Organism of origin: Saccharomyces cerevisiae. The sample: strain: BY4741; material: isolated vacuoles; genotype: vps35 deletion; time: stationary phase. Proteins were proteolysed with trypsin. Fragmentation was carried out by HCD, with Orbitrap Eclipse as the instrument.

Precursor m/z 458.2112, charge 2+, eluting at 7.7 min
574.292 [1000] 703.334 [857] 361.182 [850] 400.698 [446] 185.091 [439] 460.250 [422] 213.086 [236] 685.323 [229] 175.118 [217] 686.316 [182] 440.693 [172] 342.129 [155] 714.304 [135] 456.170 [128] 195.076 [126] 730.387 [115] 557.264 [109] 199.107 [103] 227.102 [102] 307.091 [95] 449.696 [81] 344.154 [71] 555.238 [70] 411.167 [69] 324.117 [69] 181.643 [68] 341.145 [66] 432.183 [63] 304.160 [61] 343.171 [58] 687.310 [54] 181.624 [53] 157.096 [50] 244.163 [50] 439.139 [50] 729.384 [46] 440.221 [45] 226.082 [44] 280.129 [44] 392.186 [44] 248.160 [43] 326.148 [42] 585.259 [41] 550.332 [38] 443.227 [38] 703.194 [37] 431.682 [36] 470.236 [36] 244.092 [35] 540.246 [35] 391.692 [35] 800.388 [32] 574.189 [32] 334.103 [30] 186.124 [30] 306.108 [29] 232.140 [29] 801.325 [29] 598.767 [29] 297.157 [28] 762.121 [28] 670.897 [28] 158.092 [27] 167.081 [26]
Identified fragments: y1 +R (175.118); y2 +E (304.160); y3 +G (361.182); y4 +V (460.250); y5 +N (574.292); y6 +E (703.334); y7 +P (800.388); y7^2+ (400.698); b2 +DP (213.086); b3 +E (342.129); b4 +N (456.170); b5 +V (555.238); y1-NH3 (158.092); y3-H2O (343.171); y3-NH3 (344.154); y4-NH3 (443.227); y5-NH3 (557.264); y6-H2O (685.323); y7-H2O^2+ (391.692); y7-NH3^2+ (392.186); b2-H2O (195.076); b3-H2O (324.117); b4-NH3 (439.139); a2 (185.091); p-NH3^2+ (449.696); internal VG (157.096); internal PE-CO (199.107); internal EN-H2O (226.082); internal PE (227.102); internal EN (244.092); internal PEN (341.145)
First choice: DPENVGER, probability 99%
Mods: none
Formula: C36H58N12O16
Calculated mass: 914.4094 Da
Error: -1.7 ppm
Share of listed intensity explained: 78%
Cleavages seen: 7 of 7
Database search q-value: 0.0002
Organism: Saccharomyces cerevisiae
Measured neutral mass: 914.408 Da
Peptide ends: one end was not made by the enzyme
Order not fixed by the main ion series: none